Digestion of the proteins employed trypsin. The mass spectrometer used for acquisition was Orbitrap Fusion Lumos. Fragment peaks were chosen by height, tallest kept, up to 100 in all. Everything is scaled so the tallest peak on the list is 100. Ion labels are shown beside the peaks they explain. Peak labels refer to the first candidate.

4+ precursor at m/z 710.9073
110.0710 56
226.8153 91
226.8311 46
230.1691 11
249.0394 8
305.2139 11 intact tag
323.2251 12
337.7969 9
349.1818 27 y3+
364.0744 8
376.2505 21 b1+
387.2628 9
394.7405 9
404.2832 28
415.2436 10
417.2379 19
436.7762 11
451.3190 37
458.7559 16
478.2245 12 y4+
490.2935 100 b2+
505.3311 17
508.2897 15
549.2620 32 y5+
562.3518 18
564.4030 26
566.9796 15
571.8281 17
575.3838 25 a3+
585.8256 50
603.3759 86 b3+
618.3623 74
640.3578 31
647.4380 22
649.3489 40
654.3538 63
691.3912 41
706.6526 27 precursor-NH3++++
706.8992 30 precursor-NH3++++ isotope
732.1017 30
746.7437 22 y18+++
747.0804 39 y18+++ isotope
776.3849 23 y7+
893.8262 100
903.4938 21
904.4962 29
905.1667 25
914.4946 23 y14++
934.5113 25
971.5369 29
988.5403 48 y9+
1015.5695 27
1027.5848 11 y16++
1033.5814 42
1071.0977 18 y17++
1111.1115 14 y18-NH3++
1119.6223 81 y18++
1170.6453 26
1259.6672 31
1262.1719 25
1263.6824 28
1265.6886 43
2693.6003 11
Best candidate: [TMTpro]-ANIPSILVNK[TMTpro]GDVIQVAESSR + a sodium ion in place of a proton (+21.982 Da) (site open), 0.90